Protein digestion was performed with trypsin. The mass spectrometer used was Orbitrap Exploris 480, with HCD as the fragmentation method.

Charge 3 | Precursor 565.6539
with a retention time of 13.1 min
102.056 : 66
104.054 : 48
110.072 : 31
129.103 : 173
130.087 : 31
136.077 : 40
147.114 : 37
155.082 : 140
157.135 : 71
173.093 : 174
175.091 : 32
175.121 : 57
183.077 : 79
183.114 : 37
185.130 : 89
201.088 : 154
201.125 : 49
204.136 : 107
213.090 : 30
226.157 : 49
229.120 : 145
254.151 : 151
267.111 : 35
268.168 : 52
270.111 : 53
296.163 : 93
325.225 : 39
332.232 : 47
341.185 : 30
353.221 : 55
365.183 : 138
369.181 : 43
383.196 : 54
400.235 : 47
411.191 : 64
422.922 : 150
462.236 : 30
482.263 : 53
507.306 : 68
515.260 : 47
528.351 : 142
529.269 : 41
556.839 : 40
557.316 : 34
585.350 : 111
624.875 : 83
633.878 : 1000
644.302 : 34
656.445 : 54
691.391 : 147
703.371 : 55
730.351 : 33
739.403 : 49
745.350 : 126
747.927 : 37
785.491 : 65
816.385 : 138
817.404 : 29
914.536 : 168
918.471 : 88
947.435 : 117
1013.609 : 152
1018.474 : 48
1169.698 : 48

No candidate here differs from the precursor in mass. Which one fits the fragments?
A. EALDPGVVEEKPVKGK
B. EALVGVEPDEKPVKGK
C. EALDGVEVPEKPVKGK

Best fit: A
The b and y ions that match come to 16 for A, 9 for B and 10 for C.

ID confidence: firm, 99%
Marked peaks: 102.056 a1 | 129.103 y1-H2O | 130.087 y1-NH3 | 147.114 y1 | 155.082 PG internal | 173.093 a2 | 183.077 b2-H2O | 201.088 b2 | 201.125 LD-CO internal | 204.136 y2 | 213.090 DP internal | 226.157 KP internal | 229.120 LD internal | 254.151 PGV internal | 270.111 DPG internal | 296.163 b3-H2O | 325.225 KPV internal | 332.232 y3 | 353.221 PGVV internal | 369.181 DPGV internal | 383.196 LDPG internal | 411.191 b4-H2O | 482.263 PGVVE internal | 507.306 y9 2+ | 528.351 y5 | 556.839 y10 2+ | 585.350 y11 2+ | 624.875 y12-H2O 2+ | 633.878 y12 2+ | 656.445 y6 | 691.391 y13 2+ | 747.927 y14 2+ | 785.491 y7 | 914.536 y8 | 1013.609 y9 | 1169.698 y11
Apparently also in the isolation window: LAMATDEPQR, charge 2, m/z 566.28; its peaks: 175.121 y1 | 185.130 b2 | 400.235 y3 | 644.302 y5 | 745.350 y6 | 816.385 y7 | 947.435 y8 | 1018.474 y9